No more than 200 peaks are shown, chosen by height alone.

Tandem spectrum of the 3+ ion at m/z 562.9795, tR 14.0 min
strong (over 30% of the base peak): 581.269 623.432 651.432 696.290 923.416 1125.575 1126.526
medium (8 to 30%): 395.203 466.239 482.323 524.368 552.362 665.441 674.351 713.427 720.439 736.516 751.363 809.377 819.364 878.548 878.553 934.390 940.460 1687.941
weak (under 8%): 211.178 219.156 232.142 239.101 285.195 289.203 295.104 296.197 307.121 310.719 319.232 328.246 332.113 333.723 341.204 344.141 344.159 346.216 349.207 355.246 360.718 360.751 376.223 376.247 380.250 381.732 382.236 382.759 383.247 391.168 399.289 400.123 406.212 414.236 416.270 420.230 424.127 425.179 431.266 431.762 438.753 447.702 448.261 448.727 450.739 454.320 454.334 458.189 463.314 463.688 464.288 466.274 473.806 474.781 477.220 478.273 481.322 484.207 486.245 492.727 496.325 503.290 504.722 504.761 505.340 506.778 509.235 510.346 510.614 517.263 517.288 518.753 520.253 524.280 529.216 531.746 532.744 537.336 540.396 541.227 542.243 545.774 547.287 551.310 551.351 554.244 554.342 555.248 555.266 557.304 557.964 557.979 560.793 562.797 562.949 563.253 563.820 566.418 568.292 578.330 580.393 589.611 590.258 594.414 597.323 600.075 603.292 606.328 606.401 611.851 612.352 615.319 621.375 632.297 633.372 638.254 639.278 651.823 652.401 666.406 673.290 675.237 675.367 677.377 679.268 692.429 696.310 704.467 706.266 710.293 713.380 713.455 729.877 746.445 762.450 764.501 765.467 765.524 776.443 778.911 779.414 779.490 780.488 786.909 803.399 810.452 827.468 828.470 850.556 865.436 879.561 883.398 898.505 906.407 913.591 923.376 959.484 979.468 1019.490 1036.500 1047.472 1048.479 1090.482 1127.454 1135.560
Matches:
1. RKPVAVINIDDAYGR, 0.99
Monoisotopic mass: 1685.9213 Da
Precursor error: -2.7 ppm
Explained intensity: 46%
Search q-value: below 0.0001
Species: Akkermansia muciniphila
Order taken from the database: R1-V4, G14-R15
Peak assignments: 232.142 = y2; 395.203 = y3; 466.239 = y4; 581.269 = y5; 696.290 = y6; 809.377 = y7; 923.416 = y8; 1036.500 = y9; 518.753 = y9 2+; 1135.560 = y10; 568.292 = y10 2+; 481.322 = b4; 552.362 = b5; 651.432 = b6; 764.501 = b7; 382.759 = b7 2+; 878.553 = b8; 496.325 = b9 2+; 679.268 = y6-NH3; 906.407 = y8-NH3; 1019.490 = y9-NH3; 463.314 = b4-H2O; 464.288 = b4-NH3; 431.266 = b8-NH3 2+; 524.368 = a5; 623.432 = a6; 736.516 = a7; 850.556 = a8; 557.304 = prec-NH3 3+; 344.141 = internal-IDD; 458.189 = internal-NIDD; 879.561 = b8 iso1

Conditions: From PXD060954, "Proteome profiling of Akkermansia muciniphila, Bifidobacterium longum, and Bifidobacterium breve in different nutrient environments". The sample originates from Akkermansia muciniphila ATCC BAA-835. Enzymatic digestion was performed using trypsin. Mass spectrometer used: timsTOF Pro.